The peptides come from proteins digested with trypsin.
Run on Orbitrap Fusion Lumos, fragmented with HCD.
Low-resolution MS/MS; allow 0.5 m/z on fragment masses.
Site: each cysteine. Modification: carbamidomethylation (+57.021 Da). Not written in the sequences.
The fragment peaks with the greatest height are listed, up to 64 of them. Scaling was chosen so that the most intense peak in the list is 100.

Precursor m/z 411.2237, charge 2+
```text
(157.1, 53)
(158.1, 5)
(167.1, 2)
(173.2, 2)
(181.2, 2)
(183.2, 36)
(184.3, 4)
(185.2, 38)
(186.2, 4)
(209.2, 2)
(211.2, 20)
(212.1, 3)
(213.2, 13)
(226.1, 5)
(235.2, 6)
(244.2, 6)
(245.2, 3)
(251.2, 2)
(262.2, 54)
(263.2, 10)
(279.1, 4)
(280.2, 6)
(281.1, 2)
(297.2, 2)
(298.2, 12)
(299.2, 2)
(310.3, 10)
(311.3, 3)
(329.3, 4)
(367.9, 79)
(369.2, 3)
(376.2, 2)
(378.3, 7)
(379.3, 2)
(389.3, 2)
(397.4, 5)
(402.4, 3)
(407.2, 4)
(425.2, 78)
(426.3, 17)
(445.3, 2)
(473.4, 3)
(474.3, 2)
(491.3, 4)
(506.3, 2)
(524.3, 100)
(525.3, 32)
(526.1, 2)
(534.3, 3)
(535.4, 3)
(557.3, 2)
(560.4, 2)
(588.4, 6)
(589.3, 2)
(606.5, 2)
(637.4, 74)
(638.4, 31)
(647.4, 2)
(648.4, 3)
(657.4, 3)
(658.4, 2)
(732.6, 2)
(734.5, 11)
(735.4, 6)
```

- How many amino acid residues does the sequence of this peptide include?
  Number of residues: 7.

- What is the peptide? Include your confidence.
  SPIVYDK
Confidence in the match: near certain
Next best: none

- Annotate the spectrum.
  * 262.2 = y2
* 425.2 = y3
* 524.3 = y4
* 637.4 = y5
* 734.5 = y6
* 367.9 = y6 2+
* 185.2 = b2
* 298.2 = b3
* 397.4 = b4
* 560.4 = b5
* 244.2 = y2-H2O
* 407.2 = y3-H2O
* 506.3 = y4-H2O
* 310.3 = y5-H2O 2+
* 280.2 = b3-H2O
* 657.4 = b6-H2O
* 157.1 = a2
* 426.3 = y3 isotope
* 525.3 = y4 isotope
* 638.4 = y5 isotope
* 658.4 = b6-H2O isotope
* 735.4 = y6 isotope

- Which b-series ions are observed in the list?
  b2, b3, b4 and b5.

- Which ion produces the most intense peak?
  The m/z 524.3 peak is y4, meaning the last 4 residues (VYDK), charge 1+.

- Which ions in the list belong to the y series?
  y2, y3, y4, y5 and y6.